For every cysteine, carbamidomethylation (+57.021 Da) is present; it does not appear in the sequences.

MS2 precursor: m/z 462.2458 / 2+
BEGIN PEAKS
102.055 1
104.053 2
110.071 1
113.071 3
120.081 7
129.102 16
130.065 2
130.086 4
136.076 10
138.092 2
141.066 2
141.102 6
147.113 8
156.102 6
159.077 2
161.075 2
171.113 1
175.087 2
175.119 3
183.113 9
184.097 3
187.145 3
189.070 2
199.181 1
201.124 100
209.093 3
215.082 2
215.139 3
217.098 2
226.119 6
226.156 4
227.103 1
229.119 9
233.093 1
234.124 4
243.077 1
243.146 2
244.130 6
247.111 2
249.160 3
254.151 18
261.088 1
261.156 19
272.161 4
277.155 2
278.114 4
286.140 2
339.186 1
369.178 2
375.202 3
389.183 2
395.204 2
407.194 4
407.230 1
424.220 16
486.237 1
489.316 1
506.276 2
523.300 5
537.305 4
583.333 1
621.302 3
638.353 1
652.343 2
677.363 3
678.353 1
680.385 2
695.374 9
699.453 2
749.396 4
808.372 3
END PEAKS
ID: DLGTIYNK
Estimated confidence: confident
Alternatives: none
PTMs: none; Formula: C41H66N10O14; Calculated mass: 922.4760 Da; Mass error: +1.1 ppm; Bonds covered: 6 of 7; Protein match: Glycine--tRNA ligase beta subunit (glyS, Q8RH44); Species: Fusobacterium nucleatum
Annotated peaks:
147.113,y1
261.156,y2
424.220,y3
537.305,y4
638.353,y5
695.374,y6
229.119,b2
286.140,b3
129.102,y1-H2O
130.086,y1-NH3
243.146,y2-H2O
244.130,y2-NH3
407.194,y3-NH3
677.363,y6-H2O
678.353,y6-NH3
339.186,y6-H2O++
369.178,b4-H2O
201.124,a2
141.066,GT-H2O internal
159.077,GT internal
171.113,LG internal
187.145,TI-CO internal
215.139,TI internal
249.160,IY-CO internal
254.151,LGT-H2O internal
272.161,LGT internal
277.155,IY internal
278.114,YN internal
136.076,immonium Y

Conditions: Material from Fusobacterium nucleatum subsp. nucleatum ATCC 23726 was analysed. The sample: strain: ATCC 23726; material: cells; genome: NZ_CP028109.1. The proteins were cleaved with trypsin. Setup: Orbitrap Fusion, HCD.